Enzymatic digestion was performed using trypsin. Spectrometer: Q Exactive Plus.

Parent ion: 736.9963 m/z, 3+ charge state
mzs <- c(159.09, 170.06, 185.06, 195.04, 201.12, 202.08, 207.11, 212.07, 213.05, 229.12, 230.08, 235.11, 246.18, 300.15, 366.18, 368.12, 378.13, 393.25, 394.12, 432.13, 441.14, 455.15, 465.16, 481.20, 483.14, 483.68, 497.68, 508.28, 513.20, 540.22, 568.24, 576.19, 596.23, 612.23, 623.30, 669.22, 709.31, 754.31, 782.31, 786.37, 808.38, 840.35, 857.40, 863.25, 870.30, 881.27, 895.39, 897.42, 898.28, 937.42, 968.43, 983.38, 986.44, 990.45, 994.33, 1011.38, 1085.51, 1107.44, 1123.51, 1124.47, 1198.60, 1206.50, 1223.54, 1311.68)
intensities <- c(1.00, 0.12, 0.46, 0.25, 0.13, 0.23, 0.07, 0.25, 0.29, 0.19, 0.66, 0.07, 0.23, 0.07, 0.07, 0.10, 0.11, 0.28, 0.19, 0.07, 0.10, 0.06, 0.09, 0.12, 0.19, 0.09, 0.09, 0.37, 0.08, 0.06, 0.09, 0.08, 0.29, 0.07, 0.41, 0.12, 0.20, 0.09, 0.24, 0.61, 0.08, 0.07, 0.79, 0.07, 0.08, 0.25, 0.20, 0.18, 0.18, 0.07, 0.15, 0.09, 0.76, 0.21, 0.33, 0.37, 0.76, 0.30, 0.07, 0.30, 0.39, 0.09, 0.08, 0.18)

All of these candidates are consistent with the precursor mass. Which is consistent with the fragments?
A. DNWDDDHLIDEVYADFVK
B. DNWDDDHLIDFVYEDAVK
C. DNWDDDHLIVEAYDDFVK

Answer: C
For the b and y ions, the match counts are 12 for A, 10 for B and 16 for C.

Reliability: high
What each peak is: 159.09 immonium W; 201.12 internal VE-CO; 202.08 a2; 207.11 internal AY-CO; 212.07 b2-H2O; 213.05 b2-NH3; 229.12 internal VE; 230.08 b2; 235.11 internal AY; 246.18 y2; 300.15 internal VEA; 366.18 internal DHL; 368.12 internal DDH; 378.13 internal DDF; 393.25 y3; 394.12 internal YDD; 441.14 b7-NH3++; 465.16 internal AYDD; 481.20 internal DDHL; 483.14 internal DDDH; 497.68 b8-NH3++; 508.28 y4; 623.30 y5; 786.37 y6; 857.40 y7; 881.27 b7-NH3; 897.42 y15++; 968.43 y8-H2O; 983.38 a8; 986.44 y8; 990.45 y16++; 1011.38 b8; 1085.51 y9; 1107.44 b9-NH3; 1124.47 b9; 1198.60 y10; 1206.50 b10-NH3; 1223.54 b10; 1311.68 y11